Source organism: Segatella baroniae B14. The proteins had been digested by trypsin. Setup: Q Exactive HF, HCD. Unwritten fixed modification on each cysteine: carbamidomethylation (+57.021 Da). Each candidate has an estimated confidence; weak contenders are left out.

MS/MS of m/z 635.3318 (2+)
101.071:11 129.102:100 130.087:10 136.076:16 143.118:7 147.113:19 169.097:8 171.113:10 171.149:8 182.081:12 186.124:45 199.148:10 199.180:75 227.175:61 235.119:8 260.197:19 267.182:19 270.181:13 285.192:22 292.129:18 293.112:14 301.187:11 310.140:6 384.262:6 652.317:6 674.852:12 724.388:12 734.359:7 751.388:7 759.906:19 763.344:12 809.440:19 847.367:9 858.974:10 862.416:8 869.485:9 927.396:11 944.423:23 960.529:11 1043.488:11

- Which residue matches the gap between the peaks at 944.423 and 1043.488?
  The residue mass of valine (V) is 99.068, which matches the gap of 99.065.

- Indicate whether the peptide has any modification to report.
  No, there is none to report.

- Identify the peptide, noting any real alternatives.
    LIVPHSQGQQY [firm, 99%]

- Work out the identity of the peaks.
  a2 at 199.180 | b2 at 227.175 | y8 at 944.423 | y2-18 at 292.129 | imm Y at 136.076 | y2-17 at 293.112 | y1 at 182.081 | y8-17 at 927.396 | b9 at 960.529 | y9 at 1043.488 | imm Q at 101.071 | y7 at 847.367 | y2 at 310.140

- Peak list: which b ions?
  b2 and b9.

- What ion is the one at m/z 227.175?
  Identity of m/z 227.175: b2 - the first 2 residues (LI), charge 1+.

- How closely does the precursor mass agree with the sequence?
  Error in ppm: -1.8 (calculated m/z 635.3329).